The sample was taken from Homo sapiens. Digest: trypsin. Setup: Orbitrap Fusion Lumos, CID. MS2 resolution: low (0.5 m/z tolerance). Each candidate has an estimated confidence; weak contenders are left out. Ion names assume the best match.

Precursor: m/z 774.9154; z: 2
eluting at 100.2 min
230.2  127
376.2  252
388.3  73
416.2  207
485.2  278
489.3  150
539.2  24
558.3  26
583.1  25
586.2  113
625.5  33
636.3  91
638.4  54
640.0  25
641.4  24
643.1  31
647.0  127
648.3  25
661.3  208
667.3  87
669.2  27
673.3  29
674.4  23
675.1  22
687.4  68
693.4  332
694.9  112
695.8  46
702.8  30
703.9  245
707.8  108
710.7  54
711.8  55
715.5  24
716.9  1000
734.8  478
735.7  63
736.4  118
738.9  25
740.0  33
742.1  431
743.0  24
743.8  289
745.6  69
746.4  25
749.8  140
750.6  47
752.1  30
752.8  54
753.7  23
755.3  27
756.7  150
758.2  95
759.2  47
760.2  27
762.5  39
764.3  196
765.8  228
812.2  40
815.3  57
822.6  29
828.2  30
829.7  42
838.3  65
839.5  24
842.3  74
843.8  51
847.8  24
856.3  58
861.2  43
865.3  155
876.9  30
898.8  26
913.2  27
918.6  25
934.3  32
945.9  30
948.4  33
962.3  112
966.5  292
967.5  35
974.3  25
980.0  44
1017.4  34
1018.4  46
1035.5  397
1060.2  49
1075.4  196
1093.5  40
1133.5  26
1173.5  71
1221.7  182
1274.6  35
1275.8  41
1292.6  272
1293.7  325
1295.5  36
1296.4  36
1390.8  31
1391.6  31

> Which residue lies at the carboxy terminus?
It is lysine (K).

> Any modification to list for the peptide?
Reportable modification: yes; a TMT 6/10/11-plex tag on the N-terminus, phosphorylation on S2 and a TMT 6/10/11-plex tag on K9.

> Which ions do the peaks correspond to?
y1 at 376.2; b1 at 416.2; b2-H3PO4 at 485.2; y2 at 489.3; b2 at 583.1; b3-H3PO4 at 586.2; y3 at 636.3; b4-H3PO4 at 687.4; y4 at 693.4; b5-H3PO4 at 758.2; b5-H3PO4 13C at 759.2; y5 at 764.3; p-H2O++ at 765.8; b6-H3PO4 at 815.3; b5-H2O at 838.3; b5-H2O 13C at 839.5; b5 at 856.3; y6 at 865.3; y7-H2O at 948.4; b7-H3PO4 at 962.3; y7 at 966.5; y7 13C at 967.5; y8-H3PO4 at 1035.5; b8-H3PO4 at 1075.4; y8 at 1133.5; b8 at 1173.5

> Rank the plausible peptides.
[TMT6plex]-WS[Phospho]TTAGFLK[TMT6plex]
Confidence in the match: fairly confident

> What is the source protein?
Partitioning defective 3 homolog (PARD3, Q8TEW0), residues 173 to 181.

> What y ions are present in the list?
y1, y2, y3, y4, y5, y6, y7 and y8.

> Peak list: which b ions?
b1, b2, b5 and b8.